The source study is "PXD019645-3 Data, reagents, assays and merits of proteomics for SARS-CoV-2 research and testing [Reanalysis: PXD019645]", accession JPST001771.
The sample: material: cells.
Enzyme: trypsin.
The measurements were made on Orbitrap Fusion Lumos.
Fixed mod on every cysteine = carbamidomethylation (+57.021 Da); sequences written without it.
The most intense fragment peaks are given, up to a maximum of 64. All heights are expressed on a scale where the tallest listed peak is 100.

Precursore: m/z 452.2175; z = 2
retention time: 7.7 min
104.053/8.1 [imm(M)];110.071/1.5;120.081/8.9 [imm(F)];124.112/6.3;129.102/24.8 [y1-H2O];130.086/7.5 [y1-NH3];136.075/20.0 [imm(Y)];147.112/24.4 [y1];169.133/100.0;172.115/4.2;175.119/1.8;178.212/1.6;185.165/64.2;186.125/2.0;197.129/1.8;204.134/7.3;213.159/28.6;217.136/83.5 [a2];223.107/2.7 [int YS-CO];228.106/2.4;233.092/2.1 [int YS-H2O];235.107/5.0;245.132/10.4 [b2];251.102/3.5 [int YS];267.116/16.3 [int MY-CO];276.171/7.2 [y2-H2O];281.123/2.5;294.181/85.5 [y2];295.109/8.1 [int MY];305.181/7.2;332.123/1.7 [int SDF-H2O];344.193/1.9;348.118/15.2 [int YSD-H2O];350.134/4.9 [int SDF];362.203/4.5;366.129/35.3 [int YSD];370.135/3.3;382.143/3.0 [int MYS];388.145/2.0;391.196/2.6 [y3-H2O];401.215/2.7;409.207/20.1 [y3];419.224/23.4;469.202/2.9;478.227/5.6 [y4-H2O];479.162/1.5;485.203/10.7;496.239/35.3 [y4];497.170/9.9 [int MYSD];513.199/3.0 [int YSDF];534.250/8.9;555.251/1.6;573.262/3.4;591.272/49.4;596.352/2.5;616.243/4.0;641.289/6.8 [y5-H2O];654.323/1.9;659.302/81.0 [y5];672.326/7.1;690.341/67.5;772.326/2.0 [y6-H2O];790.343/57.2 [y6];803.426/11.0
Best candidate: IMYSDFK
Estimated confidence: secure, 99%
Modifications: none
Chemical formula: C42H62N8O12S
Matched intensity: 57%
Stretches of unproven order: none